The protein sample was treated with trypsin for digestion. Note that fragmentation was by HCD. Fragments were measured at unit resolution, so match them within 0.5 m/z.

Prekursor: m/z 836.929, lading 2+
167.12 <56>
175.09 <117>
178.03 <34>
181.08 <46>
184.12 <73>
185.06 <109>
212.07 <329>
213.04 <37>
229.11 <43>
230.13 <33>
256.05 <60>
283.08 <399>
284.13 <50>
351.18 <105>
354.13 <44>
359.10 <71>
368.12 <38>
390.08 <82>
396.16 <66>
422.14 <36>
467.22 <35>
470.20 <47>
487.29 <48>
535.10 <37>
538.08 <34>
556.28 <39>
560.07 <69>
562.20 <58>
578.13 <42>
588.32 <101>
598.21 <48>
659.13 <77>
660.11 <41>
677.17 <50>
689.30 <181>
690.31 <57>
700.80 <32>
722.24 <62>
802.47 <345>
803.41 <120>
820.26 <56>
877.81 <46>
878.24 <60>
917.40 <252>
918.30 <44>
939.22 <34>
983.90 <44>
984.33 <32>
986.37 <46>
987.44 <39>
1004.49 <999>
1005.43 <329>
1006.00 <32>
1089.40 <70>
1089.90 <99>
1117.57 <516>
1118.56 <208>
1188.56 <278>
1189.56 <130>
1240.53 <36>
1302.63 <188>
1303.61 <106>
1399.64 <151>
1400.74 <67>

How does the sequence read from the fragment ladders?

Precursor m/z = 836.929, charge = 2+, neutral mass = 1671.843 Da.

y ions in order from the C-terminus, measured from water plus a proton (19.018):
y1 175.09: +156.07 = R
y3 359.10: +184.01 = a gap that may be A + L/I, or P + S (this step gives no order)
y4 487.29: +128.19 = K/Q
y5 588.32: +101.03 = T
y6 689.30: +100.98 = T
y7 802.47: +113.17 = L/I
y8 917.40: +114.93 = D
y9 1004.49: +87.09 = S
y10 1117.57: +113.08 = L/I
y11 1188.56: +70.99 = A
y12 1302.63: +114.07 = N
y13 1399.64: +97.01 = P
Going from the last y ion to the whole peptide (MH+): 273.21 = a gap that may be C(+57.02) + L/I, or S + W (this step gives no order)

b ladder, read from the N-terminal end, beginning with a proton (1.007):
b ion 556.28: +555.27 = an unresolved gap
b ion 984.33: +428.05 = an unresolved gap

Together the steps give <gap 273.21>PNALSDLTT(K/Q)<gap 184.01>R, with each open stretch written as its mass. I and L are not distinguished.

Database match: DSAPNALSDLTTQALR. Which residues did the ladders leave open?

273.21: DSA, 273.096 by calculation
184.01: AL, 184.121 by calculation
The whole peptide comes to 1671.843 Da, against 1671.843 measured.

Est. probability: 99%
Fragment matches: 175.09 (y1); 359.10 (y3); 487.29 (y4); 588.32 (y5); 689.30 (y6); 802.47 (y7); 917.40 (y8); 1004.49 (y9); 1117.57 (y10); 1188.56 (y11); 1302.63 (y12); 1399.64 (y13); 556.28 (b6); 984.33 (b10); 470.20 (y4-NH3); 986.37 (y9-H2O); 185.06 (b2-H2O); 256.05 (b3-H2O); 467.22 (b5-H2O); 538.08 (b6-H2O); 690.31 (y6 isotope); 803.41 (y7 isotope); 918.30 (y8 isotope); 1005.43 (y9 isotope); 1118.56 (y10 isotope); 1189.56 (y11 isotope); 1303.61 (y12 isotope); 1400.74 (y13 isotope)